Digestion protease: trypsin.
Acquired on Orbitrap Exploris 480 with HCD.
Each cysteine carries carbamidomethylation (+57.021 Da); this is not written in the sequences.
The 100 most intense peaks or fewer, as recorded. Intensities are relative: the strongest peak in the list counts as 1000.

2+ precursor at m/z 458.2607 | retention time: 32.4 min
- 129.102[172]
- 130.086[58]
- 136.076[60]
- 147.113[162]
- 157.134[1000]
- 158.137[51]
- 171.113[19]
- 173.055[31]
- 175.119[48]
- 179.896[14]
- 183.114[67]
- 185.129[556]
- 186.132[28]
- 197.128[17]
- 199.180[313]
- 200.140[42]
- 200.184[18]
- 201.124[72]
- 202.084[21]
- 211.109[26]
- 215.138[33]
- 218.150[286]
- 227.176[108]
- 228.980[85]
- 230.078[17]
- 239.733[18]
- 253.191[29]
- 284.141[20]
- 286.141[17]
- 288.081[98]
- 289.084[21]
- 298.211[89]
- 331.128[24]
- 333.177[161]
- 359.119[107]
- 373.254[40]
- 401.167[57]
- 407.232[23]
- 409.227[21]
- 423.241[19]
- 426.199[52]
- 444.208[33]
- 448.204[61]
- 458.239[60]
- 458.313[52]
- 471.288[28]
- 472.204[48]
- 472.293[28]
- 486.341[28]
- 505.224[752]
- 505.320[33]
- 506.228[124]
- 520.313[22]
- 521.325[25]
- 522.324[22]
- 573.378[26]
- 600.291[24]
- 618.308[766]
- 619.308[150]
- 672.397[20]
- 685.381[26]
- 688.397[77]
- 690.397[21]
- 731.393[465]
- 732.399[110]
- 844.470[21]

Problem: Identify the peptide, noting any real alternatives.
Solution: ALIIGDDAK - high

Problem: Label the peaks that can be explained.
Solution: 147.113 [y(1)], 218.150 [y(2)], 333.177 [y(3)], 448.204 [y(4)], 505.224 [y(5)], 618.308 [y(6)], 731.393 [y(7)], 844.470 [y(8)], 185.129 [b(2)], 298.211 [b(3)], 129.102 [y(1)-H2O], 130.086 [y(1)-NH3], 200.140 [y(2)-H2O], 201.124 [y(2)-NH3], 157.134 [a(2)], 171.113 [int IG], 173.055 [int GD], 199.180 [int LI-CO], 227.176 [int LI], 286.141 [int IGD], 288.081 [int GDD], 359.119 [int GDDA], 401.167 [int IGDD], 158.137 [a(2) isotope], 186.132 [b(2) isotope], 200.184 [int LI-CO isotope], 289.084 [int GDD isotope], 506.228 [y(5) isotope], 619.308 [y(6) isotope], 732.399 [y(7) isotope]